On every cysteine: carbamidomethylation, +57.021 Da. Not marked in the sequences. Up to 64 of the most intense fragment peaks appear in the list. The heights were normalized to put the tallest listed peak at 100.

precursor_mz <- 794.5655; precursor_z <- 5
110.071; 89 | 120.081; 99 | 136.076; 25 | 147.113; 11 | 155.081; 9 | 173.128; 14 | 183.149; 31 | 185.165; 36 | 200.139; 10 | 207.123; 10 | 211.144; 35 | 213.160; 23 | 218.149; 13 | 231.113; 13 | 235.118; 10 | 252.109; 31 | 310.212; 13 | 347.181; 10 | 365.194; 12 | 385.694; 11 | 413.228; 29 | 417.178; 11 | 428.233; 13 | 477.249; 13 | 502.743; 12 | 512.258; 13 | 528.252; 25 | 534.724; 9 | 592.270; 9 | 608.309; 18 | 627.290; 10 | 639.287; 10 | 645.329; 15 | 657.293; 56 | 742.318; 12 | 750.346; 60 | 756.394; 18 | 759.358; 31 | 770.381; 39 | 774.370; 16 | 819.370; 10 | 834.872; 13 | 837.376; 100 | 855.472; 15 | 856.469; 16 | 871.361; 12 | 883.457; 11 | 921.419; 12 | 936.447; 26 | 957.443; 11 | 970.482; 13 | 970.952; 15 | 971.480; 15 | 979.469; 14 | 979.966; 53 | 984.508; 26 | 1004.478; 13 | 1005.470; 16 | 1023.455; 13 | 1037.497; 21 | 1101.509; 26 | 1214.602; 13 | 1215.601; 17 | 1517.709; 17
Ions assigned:
* 110.071 = H immonium
* 120.081 = F immonium
* 155.081 = PG internal
* 207.123 = PH-CO internal
* 235.118 = PH internal
* 252.109 = b2
* 347.181 = b3-H2O
* 365.194 = b3
* 385.694 = y6^2+
* 413.228 = y3
* 417.178 = PGFN[Deamidated] internal
* 512.258 = b4
* 528.252 = y4
* 534.724 = b9-H2O^2+
* 627.290 = b5
* 639.287 = y5-H2O
* 657.293 = y5
* 742.318 = b6
* 750.346 = y13-H2O^2+
* 759.358 = y13^2+
* 770.381 = y6
* 819.370 = y14-NH3^2+
* 834.872 = b14^2+
* 871.361 = b7
* 883.457 = y7
* 970.482 = y8
* 971.480 = y8 13C
* 1101.509 = y19^2+
* 1517.709 = y13
Best candidate: HNLFDDENTAQFVHVSESFPHPGFN[Deamidated]MSLLEN[Deamidated]HTR (uncertain)
Precursor neutral mass: 3967.791 Da

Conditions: Species of origin: Homo sapiens. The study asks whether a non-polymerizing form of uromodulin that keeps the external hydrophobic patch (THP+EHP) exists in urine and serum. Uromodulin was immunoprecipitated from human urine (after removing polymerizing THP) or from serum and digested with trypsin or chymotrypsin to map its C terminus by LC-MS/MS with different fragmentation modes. Sample details: material: urine; method: Orbitrap Exploris 480, FAIMS 3 compensation voltages, 180 min gradient. Digestion enzyme: trypsin. Peptide fragmentation: HCD.